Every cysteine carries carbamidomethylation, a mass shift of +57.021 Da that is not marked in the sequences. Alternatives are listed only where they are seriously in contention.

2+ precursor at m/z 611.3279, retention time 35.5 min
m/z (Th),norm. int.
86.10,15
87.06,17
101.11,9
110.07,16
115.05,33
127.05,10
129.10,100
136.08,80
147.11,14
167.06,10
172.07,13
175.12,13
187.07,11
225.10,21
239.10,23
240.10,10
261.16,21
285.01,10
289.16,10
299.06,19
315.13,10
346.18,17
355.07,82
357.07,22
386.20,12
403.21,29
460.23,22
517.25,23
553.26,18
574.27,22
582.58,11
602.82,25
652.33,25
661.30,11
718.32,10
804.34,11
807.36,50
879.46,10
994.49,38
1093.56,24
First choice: KVDNIVYEGGK
Conf.: 99%
Also possible: nothing close
Elemental formula: C54H88N14O18
Monoisotopic mass: 1220.6401 Da
Mass error: +0.9 ppm
Explained intensity: 43%
Backbone bonds with an ion: 7 of 10
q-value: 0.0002
Protein match: Rab GDP dissociation inhibitor (WBGene00106287, A0A2A6BXK1)
Protein positions: 255-265
Species: Pristionchus pacificus
Residues the ladder does not order: N4-I5, Y7-E8
Peak labels: 86.10 imm(L/I), 87.06 imm(N), 101.11 a1, 129.10 y1-H2O, 136.08 imm(Y), 147.11 y1, 261.16 y3, 553.26 y5, 602.82 precursor-NH3++, 652.33 y6, 879.46 y8, 994.49 y9, 1093.56 y10

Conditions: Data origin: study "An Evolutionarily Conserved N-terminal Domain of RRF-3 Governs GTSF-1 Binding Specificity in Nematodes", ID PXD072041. The study covers Caenorhabditis briggsae and Pristionchus pacificus. For digestion, trypsin was used. The mass spectrometer used was Q Exactive Plus, with HCD as the fragmentation method.